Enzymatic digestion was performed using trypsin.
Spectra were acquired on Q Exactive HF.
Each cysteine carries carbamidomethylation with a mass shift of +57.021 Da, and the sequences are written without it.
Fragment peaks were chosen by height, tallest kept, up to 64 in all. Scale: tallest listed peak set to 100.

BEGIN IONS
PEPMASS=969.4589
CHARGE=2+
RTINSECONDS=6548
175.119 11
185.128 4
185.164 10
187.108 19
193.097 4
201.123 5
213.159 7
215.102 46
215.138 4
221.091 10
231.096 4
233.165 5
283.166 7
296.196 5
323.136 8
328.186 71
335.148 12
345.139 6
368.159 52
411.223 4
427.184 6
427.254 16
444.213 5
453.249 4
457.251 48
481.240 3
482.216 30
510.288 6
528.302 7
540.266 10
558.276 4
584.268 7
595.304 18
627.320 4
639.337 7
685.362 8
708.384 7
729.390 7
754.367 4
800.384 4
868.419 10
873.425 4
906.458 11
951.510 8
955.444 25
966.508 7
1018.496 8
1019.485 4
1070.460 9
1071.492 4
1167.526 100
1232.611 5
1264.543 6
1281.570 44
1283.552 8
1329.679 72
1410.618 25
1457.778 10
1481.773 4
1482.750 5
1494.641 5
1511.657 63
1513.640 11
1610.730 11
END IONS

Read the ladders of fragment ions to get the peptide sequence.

The neutral mass of the precursor (m/z 969.4589, 2+) is 1936.903 Da.

Beginning at water plus a proton (19.018), read the y ions from the C-terminus:
y1 175.119: +156.101 = R
y2 335.148: +160.029 = C(+57.02)
y3 482.216: +147.068 = F
y4 595.304: +113.088 = L/I
y5 708.384: +113.080 = L/I
y6 868.419: +160.035 = C(+57.02)
y7 955.444: +87.025 = S
y9 1167.526: +212.082 = a gap that may be D + P (this step gives no order)
y10 1281.570: +114.044 = N
y11 1410.618: +129.048 = E
y12 1511.657: +101.039 = T
y13 1610.730: +99.073 = V
From the end of the y ladder to the whole peptide (MH+): 327.18 = an unresolved gap

Beginning at a proton (1.007), read the b ions from the N-terminus:
b2 215.102: +214.095 = a gap that may be D + V (this step gives no order)
b3 328.186: +113.084 = L/I
b4 427.254: +99.068 = V
b5 528.302: +101.048 = T

Sequence with mass gaps: [214.095]LVTEN[212.082]SCLLFCR. I and L are not distinguished.

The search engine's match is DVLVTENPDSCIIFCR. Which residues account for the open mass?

214.095 Da is DV, whose residues add up to 214.095.
212.082 Da is PD, whose residues add up to 212.080.
The whole peptide comes to 1936.902 Da, against 1936.903 measured.

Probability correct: 0.99
Fragment matches: 175.119: y(1) +R; 335.148: y(2) +C; 482.216: y(3) +F; 595.304: y(4) +I; 708.384: y(5) +I; 868.419: y(6) +C; 955.444: y(7) +S; 1167.526: y(9) +PD; 584.268: y(9)²⁺; 1281.570: y(10) +N; 1410.618: y(11) +E; 1511.657: y(12) +T; 1610.730: y(13) +V; 215.102: b(2) +DV; 328.186: b(3) +L; 427.254: b(4) +V; 528.302: b(5) +T; 1264.543: y(10)-NH3; 1494.641: y(12)-NH3; 510.288: b(5)-H2O; 639.337: b(6)-H2O; 754.367: b(7)-NH3; 187.108: a(2); 185.164: internal-VL-CO; 201.123: internal-VT; 213.159: internal-VL; 231.096: internal-TE; 345.139: internal-TEN
Likely interfering peptide: GYFIKPTIFADLDPNAR, charge 2, m/z 969.51; its peaks: 221.091: b(2); 368.159: b(3); 457.251: y(4); 481.240: b(4); 685.362: y(6); 800.384: y(7); 1018.496: y(9); 1329.679: y(12); 1457.778: y(13); 1481.773: b(13)